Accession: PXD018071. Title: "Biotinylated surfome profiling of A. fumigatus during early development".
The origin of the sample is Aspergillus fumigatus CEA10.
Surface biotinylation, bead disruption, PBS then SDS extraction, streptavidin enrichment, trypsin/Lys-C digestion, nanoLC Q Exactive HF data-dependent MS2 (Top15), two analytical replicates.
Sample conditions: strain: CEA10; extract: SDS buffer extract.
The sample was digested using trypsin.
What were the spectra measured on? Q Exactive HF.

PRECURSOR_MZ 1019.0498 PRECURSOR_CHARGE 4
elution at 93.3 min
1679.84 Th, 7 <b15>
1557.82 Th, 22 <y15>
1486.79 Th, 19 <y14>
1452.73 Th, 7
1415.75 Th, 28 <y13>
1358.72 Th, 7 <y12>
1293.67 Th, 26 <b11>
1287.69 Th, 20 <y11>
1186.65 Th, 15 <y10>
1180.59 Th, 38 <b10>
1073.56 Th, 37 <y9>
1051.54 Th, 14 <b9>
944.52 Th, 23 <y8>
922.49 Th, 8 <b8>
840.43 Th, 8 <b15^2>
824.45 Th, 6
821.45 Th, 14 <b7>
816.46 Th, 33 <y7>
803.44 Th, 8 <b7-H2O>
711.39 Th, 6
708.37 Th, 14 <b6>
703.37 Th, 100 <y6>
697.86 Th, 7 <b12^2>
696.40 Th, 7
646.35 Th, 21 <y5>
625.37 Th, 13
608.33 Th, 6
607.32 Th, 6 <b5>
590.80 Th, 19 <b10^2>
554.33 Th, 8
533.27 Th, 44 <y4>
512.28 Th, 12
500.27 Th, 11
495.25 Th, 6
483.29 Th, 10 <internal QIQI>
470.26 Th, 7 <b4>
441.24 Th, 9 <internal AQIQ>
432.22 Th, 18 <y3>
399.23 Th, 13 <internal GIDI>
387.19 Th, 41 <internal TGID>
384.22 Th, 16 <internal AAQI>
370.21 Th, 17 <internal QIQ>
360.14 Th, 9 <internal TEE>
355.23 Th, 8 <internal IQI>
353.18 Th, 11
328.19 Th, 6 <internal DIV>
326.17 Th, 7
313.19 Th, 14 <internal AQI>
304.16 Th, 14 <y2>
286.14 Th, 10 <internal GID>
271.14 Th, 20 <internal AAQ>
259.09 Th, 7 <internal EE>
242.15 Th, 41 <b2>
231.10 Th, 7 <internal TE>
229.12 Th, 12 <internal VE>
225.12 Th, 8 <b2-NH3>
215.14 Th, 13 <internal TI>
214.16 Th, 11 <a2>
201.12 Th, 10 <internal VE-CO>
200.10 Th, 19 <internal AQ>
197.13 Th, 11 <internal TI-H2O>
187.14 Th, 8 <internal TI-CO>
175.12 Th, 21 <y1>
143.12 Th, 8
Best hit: IQVEHTITEEITGIDIVAAQIQIAAGATLEQLGLTQER
Chance of being right: 0.99
Molecular formula: C177H298N48O61
Share of listed intensity explained: 89%
Bond coverage: 26 of 37